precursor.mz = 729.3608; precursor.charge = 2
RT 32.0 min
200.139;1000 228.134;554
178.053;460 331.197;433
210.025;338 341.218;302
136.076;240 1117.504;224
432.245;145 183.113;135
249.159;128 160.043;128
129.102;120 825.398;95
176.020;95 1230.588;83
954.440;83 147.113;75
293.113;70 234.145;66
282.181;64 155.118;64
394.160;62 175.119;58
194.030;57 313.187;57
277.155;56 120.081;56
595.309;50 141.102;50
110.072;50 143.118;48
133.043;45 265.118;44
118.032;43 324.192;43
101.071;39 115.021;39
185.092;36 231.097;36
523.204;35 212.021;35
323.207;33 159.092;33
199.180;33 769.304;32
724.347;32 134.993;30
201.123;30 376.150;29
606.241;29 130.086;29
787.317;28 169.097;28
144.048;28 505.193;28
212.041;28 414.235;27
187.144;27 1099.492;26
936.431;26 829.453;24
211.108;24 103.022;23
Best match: NLIYETEYTPSK, probability 99%
Intensity explained: 66%
Cleavages seen: 10 of 11
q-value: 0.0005
Precursor neutral mass: 1456.707 Da
Explained peaks: 147.113 = y1 | 234.145 = y2 | 331.197 = y3 | 432.245 = y4 | 595.309 = y5 | 724.347 = y6 | 825.398 = y7 | 954.440 = y8 | 1117.504 = y9 | 1230.588 = y10 | 228.134 = b2 | 341.218 = b3 | 129.102 = y1-H2O | 130.086 = y1-NH3 | 313.187 = y3-H2O | 414.235 = y4-H2O | 936.431 = y8-H2O | 1099.492 = y9-H2O | 211.108 = b2-NH3 | 323.207 = b3-H2O | 324.192 = b3-NH3 | 200.139 = a2 | 185.092 = int(PS) | 231.097 = int(ET) | 249.159 = int(IY-CO) | 265.118 = int(YT) | 277.155 = int(IY) | 293.113 = int(YE) | 376.150 = int(YET-H2O) | 394.160 = int(YET) | 523.204 = int(YETE) | 136.076 = imm. Y

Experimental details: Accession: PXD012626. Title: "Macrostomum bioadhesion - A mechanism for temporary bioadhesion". Sampled organism(s): Macrostomum lignano. Experimental condition: strain: DV1; material: adhesive footprints. Proteins were digested with trypsin. Note that the data were acquired on Q Exactive with HCD fragmentation.